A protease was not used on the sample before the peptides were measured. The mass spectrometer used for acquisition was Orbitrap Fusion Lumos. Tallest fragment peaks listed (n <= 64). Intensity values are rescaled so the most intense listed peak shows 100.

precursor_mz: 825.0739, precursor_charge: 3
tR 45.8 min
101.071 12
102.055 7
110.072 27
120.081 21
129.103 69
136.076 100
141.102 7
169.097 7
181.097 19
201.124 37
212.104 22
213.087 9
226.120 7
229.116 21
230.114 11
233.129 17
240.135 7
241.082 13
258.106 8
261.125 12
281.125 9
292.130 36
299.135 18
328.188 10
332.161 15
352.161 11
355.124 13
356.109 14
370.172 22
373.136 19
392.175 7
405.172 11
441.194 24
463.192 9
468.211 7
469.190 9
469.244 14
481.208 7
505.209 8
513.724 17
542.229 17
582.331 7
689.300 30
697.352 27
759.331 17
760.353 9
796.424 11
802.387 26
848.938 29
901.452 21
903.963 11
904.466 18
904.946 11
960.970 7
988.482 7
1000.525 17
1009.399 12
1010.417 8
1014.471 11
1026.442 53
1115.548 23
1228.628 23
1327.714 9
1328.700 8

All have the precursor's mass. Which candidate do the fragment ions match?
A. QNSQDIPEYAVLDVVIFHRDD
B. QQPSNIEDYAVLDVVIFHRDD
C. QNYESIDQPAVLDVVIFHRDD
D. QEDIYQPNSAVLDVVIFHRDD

The answer is D.

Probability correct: 99%
Fragment assignments: a1 at 101.071, imm E at 102.055, imm H at 110.072, imm F at 120.081, imm Y at 136.076, int. DI-CO at 201.124, int. PN at 212.104, int. QP at 226.120, int. DI at 229.116, a2 at 230.114, b2-NH3 at 241.082, b2 at 258.106, int. PNS-H2O at 281.125, int. YQ at 292.130, int. PNS at 299.135, int. VLD at 328.188, b3-H2O at 355.124, b3-NH3 at 356.109, int. PNSA at 370.172, b3 at 373.136, y3 at 405.172, b4-H2O at 468.211, b4-NH3 at 469.190, int. PNSAV at 469.244, y4 at 542.229, y5 at 689.300, b6-H2O at 759.331, y6 at 802.387, y15^2 at 848.938, y7 at 901.452, y16-H2O^2 at 903.963, y16-NH3^2 at 904.466, y8 at 1000.525, y9 at 1115.548, y10 at 1228.628, y11 at 1327.714